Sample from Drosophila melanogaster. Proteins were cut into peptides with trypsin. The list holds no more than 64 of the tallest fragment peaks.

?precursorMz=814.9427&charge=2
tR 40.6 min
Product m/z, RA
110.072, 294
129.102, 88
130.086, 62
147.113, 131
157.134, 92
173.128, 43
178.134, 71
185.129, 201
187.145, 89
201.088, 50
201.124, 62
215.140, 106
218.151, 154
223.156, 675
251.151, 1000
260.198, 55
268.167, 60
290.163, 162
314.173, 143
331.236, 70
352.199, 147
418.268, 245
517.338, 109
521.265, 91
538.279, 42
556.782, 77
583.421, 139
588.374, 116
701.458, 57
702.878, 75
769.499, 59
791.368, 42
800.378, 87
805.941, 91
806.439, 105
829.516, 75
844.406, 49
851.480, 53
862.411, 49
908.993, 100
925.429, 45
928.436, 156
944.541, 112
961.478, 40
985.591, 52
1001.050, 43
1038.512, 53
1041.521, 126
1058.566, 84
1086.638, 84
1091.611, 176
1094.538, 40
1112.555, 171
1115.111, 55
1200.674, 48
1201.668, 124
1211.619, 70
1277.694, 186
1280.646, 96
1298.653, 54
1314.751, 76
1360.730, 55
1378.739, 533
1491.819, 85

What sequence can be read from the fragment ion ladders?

Given a precursor m/z of 814.9427 and a charge of 2+, the neutral mass equals 1627.871 Da.

y ions: C-terminus first, starting mass water plus a proton (19.018):
y1 147.113: +128.095 = K
y2 218.151: +71.038 = A
y3 331.236: +113.085 = L/I
y4 418.268: +87.032 = S
y5 517.338: +99.070 = V
y6 588.374: +71.036 = A
y7 701.458: +113.084 = L/I
y8 829.516: +128.058 = Q
y9 944.541: +115.025 = D
y10 1091.611: +147.070 = F
y11 1277.694: +186.083 = W
y12 1378.739: +101.045 = T
y13 1491.819: +113.080 = L/I
Last y -> MH+ (whole peptide): 137.06 = H

The b ions, taken from the N-terminus, build up from a proton (1.007):
b2 251.151: +250.144 = perhaps H + L/I (order unknown)
b3 352.199: +101.048 = T
b4 538.279: +186.080 = W
b6 800.378: +262.099 = perhaps D + F, or M + M (order unknown)
b7 928.436: +128.058 = Q
b8 1041.521: +113.085 = L/I
b9 1112.555: +71.034 = A
b10 1211.619: +99.064 = V
b11 1298.653: +87.034 = S
The whole peptide (MH+ - H2O) lies 312.21 above the last b ion, matching perhaps R + R

The matched peptide is HLTWFDQLAVSLAK, calculated mass 1627.872 Da. Telling L from I takes more than these masses.

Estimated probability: 99%
Peaks accounted for: 147.113 (y1) | 218.151 (y2) | 331.236 (y3) | 418.268 (y4) | 517.338 (y5) | 588.374 (y6) | 701.458 (y7) | 829.516 (y8) | 944.541 (y9) | 1091.611 (y10) | 1277.694 (y11) | 1378.739 (y12) | 1491.819 (y13) | 251.151 (b2) | 352.199 (b3) | 538.279 (b4) | 800.378 (b6) | 928.436 (b7) | 1041.521 (b8) | 521.265 (b8^2+) | 1112.555 (b9) | 556.782 (b9^2+) | 1211.619 (b10) | 1298.653 (b11) | 129.102 (y1-18) | 130.086 (y1-17) | 201.124 (y2-17) | 1360.730 (y12-18) | 1094.538 (b9-18) | 1280.646 (b11-18) | 223.156 (a2) | 805.941 (precursor-18^2+) | 806.439 (precursor-17^2+) | 157.134 (LA-28 internal) | 185.129 (LA internal) | 187.145 (LT-28 internal) | 215.140 (LT internal) | 110.072 (imm. H)